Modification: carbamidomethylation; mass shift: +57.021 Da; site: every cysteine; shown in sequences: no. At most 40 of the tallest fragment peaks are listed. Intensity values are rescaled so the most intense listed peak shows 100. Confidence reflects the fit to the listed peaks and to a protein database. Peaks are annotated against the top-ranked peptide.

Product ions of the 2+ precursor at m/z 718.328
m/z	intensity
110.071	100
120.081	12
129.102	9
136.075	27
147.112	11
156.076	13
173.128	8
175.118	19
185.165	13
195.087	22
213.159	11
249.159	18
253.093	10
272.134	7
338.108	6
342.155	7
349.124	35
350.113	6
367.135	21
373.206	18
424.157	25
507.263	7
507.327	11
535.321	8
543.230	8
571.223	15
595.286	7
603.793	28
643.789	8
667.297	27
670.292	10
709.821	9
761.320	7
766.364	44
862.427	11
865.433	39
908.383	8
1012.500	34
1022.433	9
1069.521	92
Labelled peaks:
175.118	y1 +R
507.263	y4 +AFN
667.297	y5 +C
766.364	y6 +V
865.433	y7 +V
1012.500	y8 +F
1069.521	y9 +G
603.793	y10²⁺ +H
367.135	b3 +NDH
424.157	b4 +G
571.223	b5 +F
670.292	b6 +V
272.134	y2-NH3
349.124	b3-H2O
543.230	a5
709.821	p-NH3²⁺
195.087	int HG
253.093	int DH
342.155	int HGF
110.071	imm H
120.081	imm F
Putative peptide: NDHGFVVCAFNR 0.99
Modified residues: only the fixed ones; Monoisotopic mass: 1434.6463 Da; Protein match: 6-phosphogluconate dehydrogenase, decarboxylating (PGD, P52209); Position in protein: 23-34; Measured neutral mass: 1434.641 Da; Order taken from the database: N1-D2, A9-N11

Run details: Organism of origin: Homo sapiens. Conditions of this sample: run type: fraction series; strain: HCCLM3; material: cells; health: hepatocellular carcinoma; method: Q Exactive, data-dependent LC-MS/MS. Fragmentation = HCD.